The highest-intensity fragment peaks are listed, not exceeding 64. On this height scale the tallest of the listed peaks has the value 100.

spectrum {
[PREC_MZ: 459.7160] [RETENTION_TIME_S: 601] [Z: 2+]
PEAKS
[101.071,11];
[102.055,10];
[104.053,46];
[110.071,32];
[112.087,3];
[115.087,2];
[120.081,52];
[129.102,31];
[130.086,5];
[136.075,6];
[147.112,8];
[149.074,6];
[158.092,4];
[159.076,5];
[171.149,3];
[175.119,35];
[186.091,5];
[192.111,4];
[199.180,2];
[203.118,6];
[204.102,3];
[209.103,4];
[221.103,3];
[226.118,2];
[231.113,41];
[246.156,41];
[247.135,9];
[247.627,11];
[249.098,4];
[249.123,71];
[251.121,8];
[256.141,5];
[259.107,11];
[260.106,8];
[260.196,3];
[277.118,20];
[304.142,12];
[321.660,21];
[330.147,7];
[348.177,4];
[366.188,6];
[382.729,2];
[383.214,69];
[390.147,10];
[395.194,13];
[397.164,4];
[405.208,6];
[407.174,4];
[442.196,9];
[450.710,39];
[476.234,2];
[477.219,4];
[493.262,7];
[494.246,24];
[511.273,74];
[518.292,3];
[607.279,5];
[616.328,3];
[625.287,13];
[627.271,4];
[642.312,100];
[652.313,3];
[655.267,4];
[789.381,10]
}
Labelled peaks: [(175.119, "y1 +R"), (246.156, "y2 +A"), (383.214, "y3 +H"), (511.273, "y4 +Q"), (256.141, "y4++"), (642.312, "y5 +M"), (321.660, "y5++"), (789.381, "y6 +F"), (395.194, "y6++"), (277.118, "b2 +EF"), (158.092, "y1-NH3"), (366.188, "y3-NH3"), (493.262, "y4-H2O"), (494.246, "y4-NH3"), (247.627, "y4-NH3++"), (625.287, "y5-NH3"), (259.107, "b2-H2O"), (390.147, "b3-H2O"), (655.267, "b5-H2O"), (102.055, "a1"), (249.123, "a2"), (450.710, "p-H2O++"), (209.103, "int(HA)"), (260.106, "int(MQ)"), (397.164, "int(MQH)"), (407.174, "int(FMQ)"), (101.071, "Imm-Q"), (104.053, "Imm-M"), (110.071, "Imm-H"), (112.087, "Imm-R-NH3"), (120.081, "Imm-F")]
Peptide call: EFMQHAR
P(correct): 99%
Elemental formula: C39H59N13O11S | Mass error: -0.4 ppm | Explained intensity: 77% | Backbone bonds with an ion: 6 of 6 | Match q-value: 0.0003 | Protein: Large ribosomal subunit protein mL45 (MRPL45, Q9BRJ2) | Species: Homo sapiens | Observed mass: 917.417 Da

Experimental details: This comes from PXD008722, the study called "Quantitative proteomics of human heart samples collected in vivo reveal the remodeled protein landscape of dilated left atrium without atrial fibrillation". The sample was taken from Homo sapiens. Sample details: material: right atrium biopsy; clinical group: mitral valve regurgitation; fraction: 9. Proteins were subjected to digestion with trypsin. Acquired on Q Exactive with HCD.